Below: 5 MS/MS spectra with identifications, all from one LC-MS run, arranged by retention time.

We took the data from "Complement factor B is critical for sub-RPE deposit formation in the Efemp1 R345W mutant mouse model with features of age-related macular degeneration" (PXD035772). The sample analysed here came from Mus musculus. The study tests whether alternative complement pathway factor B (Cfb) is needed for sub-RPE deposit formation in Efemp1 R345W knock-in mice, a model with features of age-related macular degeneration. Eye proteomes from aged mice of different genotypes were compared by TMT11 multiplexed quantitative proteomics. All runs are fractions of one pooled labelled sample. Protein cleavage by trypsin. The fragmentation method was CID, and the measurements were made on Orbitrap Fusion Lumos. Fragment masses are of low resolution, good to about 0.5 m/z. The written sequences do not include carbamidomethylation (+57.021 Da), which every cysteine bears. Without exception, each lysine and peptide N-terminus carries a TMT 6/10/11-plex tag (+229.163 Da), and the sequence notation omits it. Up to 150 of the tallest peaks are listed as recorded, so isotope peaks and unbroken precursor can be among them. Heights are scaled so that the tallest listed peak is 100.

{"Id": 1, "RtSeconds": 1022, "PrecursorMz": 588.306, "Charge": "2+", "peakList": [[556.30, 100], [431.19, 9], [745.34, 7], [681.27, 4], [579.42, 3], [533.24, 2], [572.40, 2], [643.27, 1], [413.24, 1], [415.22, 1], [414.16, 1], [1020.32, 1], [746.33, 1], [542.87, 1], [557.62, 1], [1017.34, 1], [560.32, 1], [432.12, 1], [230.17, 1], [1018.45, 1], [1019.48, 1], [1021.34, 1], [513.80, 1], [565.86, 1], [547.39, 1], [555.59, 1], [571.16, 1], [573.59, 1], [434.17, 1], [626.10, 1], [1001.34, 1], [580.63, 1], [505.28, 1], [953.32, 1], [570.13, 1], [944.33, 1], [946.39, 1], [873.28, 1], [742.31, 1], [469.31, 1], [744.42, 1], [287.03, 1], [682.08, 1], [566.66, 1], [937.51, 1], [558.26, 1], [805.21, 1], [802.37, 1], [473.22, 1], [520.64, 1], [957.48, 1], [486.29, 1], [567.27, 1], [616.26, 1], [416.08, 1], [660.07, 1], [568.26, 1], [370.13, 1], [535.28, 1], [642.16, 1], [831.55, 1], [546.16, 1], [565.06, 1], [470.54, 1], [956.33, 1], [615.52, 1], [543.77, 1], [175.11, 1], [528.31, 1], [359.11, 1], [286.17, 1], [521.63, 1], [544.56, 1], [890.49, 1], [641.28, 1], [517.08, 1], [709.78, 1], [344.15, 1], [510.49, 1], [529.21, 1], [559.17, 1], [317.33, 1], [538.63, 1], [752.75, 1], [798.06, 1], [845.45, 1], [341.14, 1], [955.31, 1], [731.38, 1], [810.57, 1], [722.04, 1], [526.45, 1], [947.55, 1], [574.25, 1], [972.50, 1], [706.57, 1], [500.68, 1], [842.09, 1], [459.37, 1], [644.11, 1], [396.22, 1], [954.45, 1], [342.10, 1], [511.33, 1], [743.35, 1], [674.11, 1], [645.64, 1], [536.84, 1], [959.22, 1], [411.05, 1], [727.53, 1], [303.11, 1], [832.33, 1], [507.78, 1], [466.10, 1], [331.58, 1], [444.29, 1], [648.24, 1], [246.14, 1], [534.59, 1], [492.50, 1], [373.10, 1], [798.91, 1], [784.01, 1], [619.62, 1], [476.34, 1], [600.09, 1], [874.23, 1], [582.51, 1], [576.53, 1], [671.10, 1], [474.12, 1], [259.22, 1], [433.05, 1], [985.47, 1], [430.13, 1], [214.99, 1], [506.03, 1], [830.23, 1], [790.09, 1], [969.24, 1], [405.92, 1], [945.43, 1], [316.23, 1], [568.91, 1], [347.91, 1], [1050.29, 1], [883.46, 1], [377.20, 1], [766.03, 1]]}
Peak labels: y4 (431.19), b5 (745.34), precursor-H2O^2 (579.42), b5 13C (746.33), y4 13C (432.12)
Leading candidate: GM(ox)VPDQAGR 0.90
Modified residues: oxidation on M2
Chemical formula: C45[13C]4H83N14[15N]O16S
Monoisotopic mass: 1174.5967 Da
Intensity explained: 13%
Backbone bonds with an ion: 1 of 8
Protein's organism: Mus musculus
Order not shown by the fragments: G1-D5, Q6-R9

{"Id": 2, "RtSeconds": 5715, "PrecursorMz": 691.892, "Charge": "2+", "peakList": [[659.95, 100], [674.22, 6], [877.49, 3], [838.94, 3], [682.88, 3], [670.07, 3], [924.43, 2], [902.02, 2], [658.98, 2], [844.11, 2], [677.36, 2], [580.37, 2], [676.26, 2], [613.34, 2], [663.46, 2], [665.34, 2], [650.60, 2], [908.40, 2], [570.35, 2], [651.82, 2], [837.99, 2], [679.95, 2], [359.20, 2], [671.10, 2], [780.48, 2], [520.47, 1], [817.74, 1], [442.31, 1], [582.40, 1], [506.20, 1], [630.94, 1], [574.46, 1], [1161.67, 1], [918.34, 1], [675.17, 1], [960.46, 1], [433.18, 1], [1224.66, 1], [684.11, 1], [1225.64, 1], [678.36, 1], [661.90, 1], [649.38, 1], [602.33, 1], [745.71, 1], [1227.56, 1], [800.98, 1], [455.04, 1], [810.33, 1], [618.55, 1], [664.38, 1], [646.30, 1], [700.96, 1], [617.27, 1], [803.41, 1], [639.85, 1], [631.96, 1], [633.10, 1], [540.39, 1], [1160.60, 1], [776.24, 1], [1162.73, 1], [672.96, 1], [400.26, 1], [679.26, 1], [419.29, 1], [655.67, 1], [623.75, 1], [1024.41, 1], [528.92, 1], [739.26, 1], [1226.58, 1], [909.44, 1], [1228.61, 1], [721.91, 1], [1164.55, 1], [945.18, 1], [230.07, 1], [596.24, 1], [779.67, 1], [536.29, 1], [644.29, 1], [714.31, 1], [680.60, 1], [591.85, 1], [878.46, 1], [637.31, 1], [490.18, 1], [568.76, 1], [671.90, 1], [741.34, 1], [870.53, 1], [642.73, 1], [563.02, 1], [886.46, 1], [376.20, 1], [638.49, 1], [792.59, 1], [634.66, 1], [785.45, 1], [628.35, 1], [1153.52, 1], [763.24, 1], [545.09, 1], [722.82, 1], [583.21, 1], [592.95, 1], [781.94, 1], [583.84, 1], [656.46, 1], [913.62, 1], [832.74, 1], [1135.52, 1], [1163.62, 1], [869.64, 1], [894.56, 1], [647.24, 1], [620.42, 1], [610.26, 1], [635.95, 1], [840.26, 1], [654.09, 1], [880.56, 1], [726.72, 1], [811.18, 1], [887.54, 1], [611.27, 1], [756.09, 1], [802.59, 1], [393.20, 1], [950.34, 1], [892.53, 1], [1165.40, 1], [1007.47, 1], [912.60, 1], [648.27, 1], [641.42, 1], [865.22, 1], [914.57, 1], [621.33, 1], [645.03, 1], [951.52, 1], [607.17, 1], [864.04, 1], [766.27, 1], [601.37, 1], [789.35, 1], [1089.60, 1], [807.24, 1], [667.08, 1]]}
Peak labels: y6 (877.49), precursor-H2O^2 (682.88), y3 (580.37), a4 (676.26), y6 13C (878.46)
Leading candidate: EM(ox)PTVFGK 0.90
Modified residues: oxidation on M2
Chemical formula: C57[13C]8H105N11[15N]2O17S
Monoisotopic mass: 1381.7681 Da
Intensity explained: 5%
Backbone bonds with an ion: 2 of 7
Protein's organism: Mus musculus
Order not shown by the fragments: E1-M2, P3-V5, F6-K8

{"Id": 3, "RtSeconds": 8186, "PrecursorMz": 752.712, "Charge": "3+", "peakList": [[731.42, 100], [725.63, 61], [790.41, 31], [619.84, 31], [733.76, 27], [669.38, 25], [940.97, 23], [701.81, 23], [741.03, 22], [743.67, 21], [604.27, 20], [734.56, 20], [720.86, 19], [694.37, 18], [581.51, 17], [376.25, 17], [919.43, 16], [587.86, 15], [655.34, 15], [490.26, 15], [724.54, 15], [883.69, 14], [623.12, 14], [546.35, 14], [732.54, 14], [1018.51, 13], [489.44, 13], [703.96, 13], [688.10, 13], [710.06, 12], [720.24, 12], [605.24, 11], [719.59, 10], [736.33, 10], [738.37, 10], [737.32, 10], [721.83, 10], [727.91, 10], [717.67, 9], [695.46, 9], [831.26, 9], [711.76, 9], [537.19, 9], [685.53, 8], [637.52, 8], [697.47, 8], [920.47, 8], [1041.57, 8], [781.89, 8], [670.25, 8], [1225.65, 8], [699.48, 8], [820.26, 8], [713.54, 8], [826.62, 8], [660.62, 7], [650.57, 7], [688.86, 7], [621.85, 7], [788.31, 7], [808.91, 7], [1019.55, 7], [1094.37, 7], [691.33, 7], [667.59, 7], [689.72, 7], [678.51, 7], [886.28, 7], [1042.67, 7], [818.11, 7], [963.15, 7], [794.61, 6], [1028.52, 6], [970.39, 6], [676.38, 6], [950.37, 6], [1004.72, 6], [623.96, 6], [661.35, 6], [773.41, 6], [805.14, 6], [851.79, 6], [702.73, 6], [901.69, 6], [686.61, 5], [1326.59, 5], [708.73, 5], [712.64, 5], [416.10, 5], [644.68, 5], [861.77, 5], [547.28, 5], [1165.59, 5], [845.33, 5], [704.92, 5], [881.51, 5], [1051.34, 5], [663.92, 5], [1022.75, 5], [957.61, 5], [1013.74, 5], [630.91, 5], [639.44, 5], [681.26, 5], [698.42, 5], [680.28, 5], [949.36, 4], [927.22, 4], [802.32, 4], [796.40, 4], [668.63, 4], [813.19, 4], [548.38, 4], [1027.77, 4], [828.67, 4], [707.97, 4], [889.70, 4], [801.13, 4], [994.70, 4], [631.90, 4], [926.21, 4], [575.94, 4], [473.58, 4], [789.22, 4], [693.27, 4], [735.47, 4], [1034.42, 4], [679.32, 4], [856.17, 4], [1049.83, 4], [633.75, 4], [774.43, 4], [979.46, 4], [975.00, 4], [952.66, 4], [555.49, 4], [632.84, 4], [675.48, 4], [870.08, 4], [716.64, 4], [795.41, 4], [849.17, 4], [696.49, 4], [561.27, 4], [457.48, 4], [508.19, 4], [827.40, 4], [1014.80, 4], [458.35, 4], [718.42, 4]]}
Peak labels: y4 (790.41), b8^2 (619.84), b10^2 (733.76), b9^2 (669.38), b13^2 (940.97), y3 (604.27), b4 (694.37), y1 (376.25), y5 (919.43), y2 (490.26), b7^2 (546.35), y6 (1018.51), b4 13C (695.46), b7-H2O^2 (537.19), y5 13C (920.47), y10^2 (781.89), y6 13C (1019.55), y7 (1165.59)
Leading candidate: TFTDHM(ox)LM(ox)VEWNNK 0.99
Modified residues: oxidation on M6 and oxidation on M8
Chemical formula: C94[13C]8H156N22[15N]2O29S2
Monoisotopic mass: 2255.1121 Da
Intensity explained: 22%
Backbone bonds with an ion: 8 of 13
Order not shown by the fragments: T1-D4, H5-L7

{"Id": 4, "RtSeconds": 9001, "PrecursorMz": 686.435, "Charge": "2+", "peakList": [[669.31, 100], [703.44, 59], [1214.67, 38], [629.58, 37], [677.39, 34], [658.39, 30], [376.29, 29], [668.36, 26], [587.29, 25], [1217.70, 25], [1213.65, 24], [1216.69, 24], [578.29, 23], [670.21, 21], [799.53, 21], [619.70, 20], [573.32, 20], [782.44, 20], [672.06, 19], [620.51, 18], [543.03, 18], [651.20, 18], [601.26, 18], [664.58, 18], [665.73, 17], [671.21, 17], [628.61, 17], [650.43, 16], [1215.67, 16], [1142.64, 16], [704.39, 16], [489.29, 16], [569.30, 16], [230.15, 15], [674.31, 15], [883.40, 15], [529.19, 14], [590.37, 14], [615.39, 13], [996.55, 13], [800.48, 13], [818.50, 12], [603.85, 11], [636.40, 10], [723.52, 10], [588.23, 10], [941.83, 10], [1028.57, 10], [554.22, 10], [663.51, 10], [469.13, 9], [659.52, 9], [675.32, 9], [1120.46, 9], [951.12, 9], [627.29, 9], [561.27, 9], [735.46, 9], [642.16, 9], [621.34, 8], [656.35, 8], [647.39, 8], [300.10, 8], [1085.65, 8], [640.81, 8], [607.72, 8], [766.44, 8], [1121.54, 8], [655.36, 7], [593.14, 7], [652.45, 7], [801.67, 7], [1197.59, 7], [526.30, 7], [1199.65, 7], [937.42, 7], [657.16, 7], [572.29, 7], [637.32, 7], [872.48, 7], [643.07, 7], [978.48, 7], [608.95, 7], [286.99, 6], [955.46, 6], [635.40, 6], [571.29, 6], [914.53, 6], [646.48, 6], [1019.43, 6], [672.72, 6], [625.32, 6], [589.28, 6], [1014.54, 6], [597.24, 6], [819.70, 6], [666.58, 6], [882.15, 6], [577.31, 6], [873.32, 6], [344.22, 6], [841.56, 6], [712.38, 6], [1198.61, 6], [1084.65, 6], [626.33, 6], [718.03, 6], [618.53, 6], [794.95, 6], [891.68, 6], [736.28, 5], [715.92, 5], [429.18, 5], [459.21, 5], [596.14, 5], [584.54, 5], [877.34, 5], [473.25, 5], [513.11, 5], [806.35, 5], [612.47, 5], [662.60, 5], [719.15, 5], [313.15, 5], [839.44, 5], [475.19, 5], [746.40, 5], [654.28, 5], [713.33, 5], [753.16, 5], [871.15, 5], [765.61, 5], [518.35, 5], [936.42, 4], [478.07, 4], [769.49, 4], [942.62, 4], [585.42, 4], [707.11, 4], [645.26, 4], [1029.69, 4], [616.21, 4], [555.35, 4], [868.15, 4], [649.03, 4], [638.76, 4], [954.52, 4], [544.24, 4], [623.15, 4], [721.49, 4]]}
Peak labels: b5 (669.31), y4 (703.44), precursor-H2O^2 (677.39), y1 (376.29), b5 13C (670.21), y3-NH3 (573.32), b6 (782.44), y4 13C (704.39), y2 (489.29), b7 (883.40), y3 (590.37), b8 (996.55), y5 (818.50), y7 (1028.57), b4 (554.22), y8 (1085.65), b8-H2O (978.48), y5 13C (819.70), b2 (344.22), y7 13C (1029.69), b4 13C (555.35)
Leading candidate: GGPIDLTLK 0.99
Modified residues: only the fixed ones
Chemical formula: C57[13C]8H112N12[15N]2O17
Monoisotopic mass: 1370.8539 Da
Intensity explained: 26%
Backbone bonds with an ion: 7 of 8
Protein's organism: Mus musculus
Order not shown by the fragments: P3-I4

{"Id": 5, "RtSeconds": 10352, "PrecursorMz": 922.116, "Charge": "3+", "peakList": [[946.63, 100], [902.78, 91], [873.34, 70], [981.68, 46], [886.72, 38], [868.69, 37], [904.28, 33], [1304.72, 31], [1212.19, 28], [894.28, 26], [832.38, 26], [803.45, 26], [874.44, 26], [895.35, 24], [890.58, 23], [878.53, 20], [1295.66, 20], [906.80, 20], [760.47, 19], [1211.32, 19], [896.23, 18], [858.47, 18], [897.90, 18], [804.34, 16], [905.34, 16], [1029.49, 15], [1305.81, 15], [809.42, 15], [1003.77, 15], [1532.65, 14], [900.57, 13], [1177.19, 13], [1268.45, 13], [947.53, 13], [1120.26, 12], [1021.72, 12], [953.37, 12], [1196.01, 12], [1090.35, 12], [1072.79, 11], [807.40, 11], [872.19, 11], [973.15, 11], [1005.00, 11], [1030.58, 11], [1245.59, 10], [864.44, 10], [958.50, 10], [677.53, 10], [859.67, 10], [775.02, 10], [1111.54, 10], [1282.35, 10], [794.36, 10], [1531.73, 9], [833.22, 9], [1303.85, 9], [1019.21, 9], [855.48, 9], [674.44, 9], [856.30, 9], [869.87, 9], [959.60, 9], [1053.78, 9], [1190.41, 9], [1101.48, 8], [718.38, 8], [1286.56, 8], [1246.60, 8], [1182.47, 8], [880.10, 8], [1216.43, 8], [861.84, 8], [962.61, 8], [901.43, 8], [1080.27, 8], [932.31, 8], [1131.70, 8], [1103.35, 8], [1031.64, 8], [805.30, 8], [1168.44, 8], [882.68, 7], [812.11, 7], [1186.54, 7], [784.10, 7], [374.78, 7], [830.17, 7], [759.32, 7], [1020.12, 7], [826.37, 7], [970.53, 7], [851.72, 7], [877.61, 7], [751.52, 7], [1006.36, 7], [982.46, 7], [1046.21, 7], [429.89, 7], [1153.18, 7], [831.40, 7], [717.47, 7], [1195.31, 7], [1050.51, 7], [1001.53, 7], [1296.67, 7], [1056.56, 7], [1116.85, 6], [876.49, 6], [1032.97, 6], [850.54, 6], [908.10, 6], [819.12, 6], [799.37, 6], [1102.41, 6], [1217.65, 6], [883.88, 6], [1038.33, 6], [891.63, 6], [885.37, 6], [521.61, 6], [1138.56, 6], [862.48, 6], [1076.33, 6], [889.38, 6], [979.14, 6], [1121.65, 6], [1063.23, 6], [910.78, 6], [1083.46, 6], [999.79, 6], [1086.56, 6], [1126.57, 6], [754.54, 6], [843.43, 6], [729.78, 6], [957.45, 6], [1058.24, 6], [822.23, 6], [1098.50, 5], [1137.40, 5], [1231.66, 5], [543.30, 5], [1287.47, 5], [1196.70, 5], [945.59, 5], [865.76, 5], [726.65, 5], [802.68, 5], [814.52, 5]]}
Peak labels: b14^2 (946.63), y8 (873.34), y17^2 (981.68), y15^2 (868.69), b12^2 (832.38), b5 (803.45), y8 13C (874.44), b21^2 (1295.66), y13^2 (760.47), b5 13C (804.34), b7 (1029.49), b15^2 (1003.77), b6 (900.57), b7 13C (1030.58), b9 (1245.59), b11^2 (775.02), y19^2 (1111.54), y8-H2O (855.48), b4 (674.44), y10 (1101.48), b9 13C (1246.60), b13-H2O^2 (880.10), y11 (1216.43), b6 13C (901.43), y7 (759.32), y10 13C (1102.41), b3 (543.30)
Leading candidate: LSLMEPESEFRDIDNPSAEAER 0.99
Modified residues: only the fixed ones
Chemical formula: C114[13C]4H187N30[15N]O43S
Monoisotopic mass: 2763.3224 Da
Intensity explained: 30%
Backbone bonds with an ion: 11 of 21
Protein's organism: Mus musculus
Order not shown by the fragments: L1-L3, S8-E9, F10-R11, I13-D14, P16-E21